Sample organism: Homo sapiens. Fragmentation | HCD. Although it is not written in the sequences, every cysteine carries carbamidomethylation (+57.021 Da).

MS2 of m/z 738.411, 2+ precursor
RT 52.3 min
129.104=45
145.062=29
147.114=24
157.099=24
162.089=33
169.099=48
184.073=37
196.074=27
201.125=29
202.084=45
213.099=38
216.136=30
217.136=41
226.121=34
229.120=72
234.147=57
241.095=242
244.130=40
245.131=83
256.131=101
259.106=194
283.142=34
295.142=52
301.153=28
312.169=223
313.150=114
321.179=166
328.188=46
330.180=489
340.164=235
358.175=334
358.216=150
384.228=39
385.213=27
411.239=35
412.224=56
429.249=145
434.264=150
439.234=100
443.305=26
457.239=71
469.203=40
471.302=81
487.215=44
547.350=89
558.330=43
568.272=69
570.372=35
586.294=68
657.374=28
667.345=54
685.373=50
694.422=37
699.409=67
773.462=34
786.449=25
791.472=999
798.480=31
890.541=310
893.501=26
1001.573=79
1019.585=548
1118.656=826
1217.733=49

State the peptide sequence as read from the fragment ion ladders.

The precursor at m/z 738.411, charge 2+, has a neutral mass of 1474.807 Da.

y series, read from the C-terminus, beginning at water plus a proton (19.018):
y1 147.114: +128.096 = K
y2 234.147: +87.033 = S
y3 321.179: +87.032 = S
y4 434.264: +113.085 = L/I
y5 547.350: +113.086 = L/I
y6 694.422: +147.072 = F
y7 791.472: +97.050 = P
y8 890.541: +99.069 = V
y9 1019.585: +129.044 = E
y10 1118.656: +99.071 = V
y11 1217.733: +99.077 = V
From: last y ion; to: whole peptide (MH+); difference: 258.08 = a gap consistent with E + E

b-ion ladder, read starting at the N-terminus, from a single proton (1.007):
b? 202.084: +201.077 = a gap, perhaps N + S
b? 259.106: +57.022 = G
b? 358.175: +99.069 = V
b? 457.239: +99.064 = V
b? 586.294: +129.055 = E

The steps fix <201.077>GVVEVPFLLSSK, where a mass stands for residues that they leave open. L stands for leucine or isoleucine, which have the same mass.

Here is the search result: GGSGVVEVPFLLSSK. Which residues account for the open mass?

Gap 201.077 -> GGS (201.075)
Peptide mass: 1474.803 Da (calculated).

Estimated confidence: high, 99%
Matched peaks: 147.11 is y1; 234.15 is y2; 321.18 is y3; 434.26 is y4; 547.35 is y5; 694.42 is y6; 791.47 is y7; 890.54 is y8; 1019.59 is y9; 1118.66 is y10; 1217.73 is y11; 202.08 is b3; 259.11 is b4; 358.18 is b5; 457.24 is b6; 586.29 is b7; 129.10 is y1-H2O; 216.14 is y2-H2O; 773.46 is y7-H2O; 1001.57 is y9-H2O; 184.07 is b3-H2O; 241.10 is b4-H2O; 340.16 is b5-H2O; 439.23 is b6-H2O; 568.27 is b7-H2O; 667.35 is b8-H2O; 330.18 is a5; 429.25 is a6; 145.06 is internal GS; 157.10 is internal GV; 201.13 is internal LS; 217.14 is internal PF-CO; 226.12 is internal SGV-H2O; 229.12 is internal VE; 244.13 is internal SGV; 245.13 is internal PF; 301.15 is internal GSGV; 328.19 is internal VVE; 358.22 is internal PFL; 385.21 is internal GVVE; 471.30 is internal PFLL; 558.33 is internal PFLLS